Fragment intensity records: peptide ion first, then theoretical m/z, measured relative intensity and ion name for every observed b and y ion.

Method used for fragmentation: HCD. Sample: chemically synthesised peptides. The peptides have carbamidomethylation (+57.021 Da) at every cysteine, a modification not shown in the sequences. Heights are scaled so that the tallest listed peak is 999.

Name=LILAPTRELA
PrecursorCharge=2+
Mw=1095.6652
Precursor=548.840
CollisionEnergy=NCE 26
227.175;609 b(2)
340.259;310 b(3)
343.695;310 y(6)++
379.214;30 y(7)++
411.297;110 b(4)
435.756;30 y(8)++
447.774;20 b(8)++
589.330;20 y(5)
686.383;969 y(6)
757.420;470 y(7)
870.504;999 y(8)
894.541;30 b(8)
983.588;20 y(9)

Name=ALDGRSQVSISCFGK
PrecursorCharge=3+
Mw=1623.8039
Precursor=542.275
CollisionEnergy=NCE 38
147.113;609 y(1)
185.128;569 b(2)
204.134;979 y(2)
300.155;70 b(3)
351.203;809 y(3)
357.177;40 b(4)
457.738;20 b(9)++
511.233;370 y(4)
513.278;40 b(5)
598.265;939 y(5)
634.824;20 y(11)++
663.335;519 y(12)++
711.349;260 y(6)
720.849;999 y(13)++
728.369;420 b(7)
777.391;70 y(14)++
798.381;450 y(7)
827.437;70 b(8)
897.450;150 y(8)
914.469;90 b(9)
1025.508;30 y(9)
1112.541;40 y(10)

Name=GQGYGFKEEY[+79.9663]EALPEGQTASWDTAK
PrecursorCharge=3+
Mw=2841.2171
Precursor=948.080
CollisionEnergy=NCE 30
147.113;30 y(1)
186.087;70 b(2)
218.150;30 y(2)
243.109;40 b(3)
319.198;60 y(3)
406.172;30 b(4)
434.225;60 y(4)
610.262;20 b(6)
620.240;60 b(10)++
620.304;30 y(5)
645.802;999 y(12)++
684.761;170 b(11)++
702.344;80 y(13)++
707.336;150 y(6)
720.279;180 b(12)++
738.357;30 b(7)
776.821;20 b(13)++
778.373;130 y(7)
867.400;30 b(8)
879.421;170 y(8)
996.442;60 b(9)
1007.479;60 y(9)
1064.501;290 y(10)
1193.543;110 y(11)
1239.472;30 b(10)
1290.596;779 y(12)
1368.514;40 b(11)
1403.680;30 y(13)
1439.552;150 b(12)
1552.636;220 b(13)

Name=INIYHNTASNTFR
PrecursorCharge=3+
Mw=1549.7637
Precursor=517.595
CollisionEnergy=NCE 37
175.119;220 y(1)
228.134;529 b(2)
322.187;100 y(2)
341.218;20 b(3)
423.235;140 y(3)
524.252;470 y(9)++
537.278;200 y(4)
605.784;130 y(10)++
624.310;649 y(5)
641.341;10 b(5)
662.326;40 y(11)++
695.347;340 y(6)
719.347;70 y(12)++
755.383;10 b(6)
796.395;490 y(7)
910.438;999 y(8)
1047.497;340 y(9)
1210.560;170 y(10)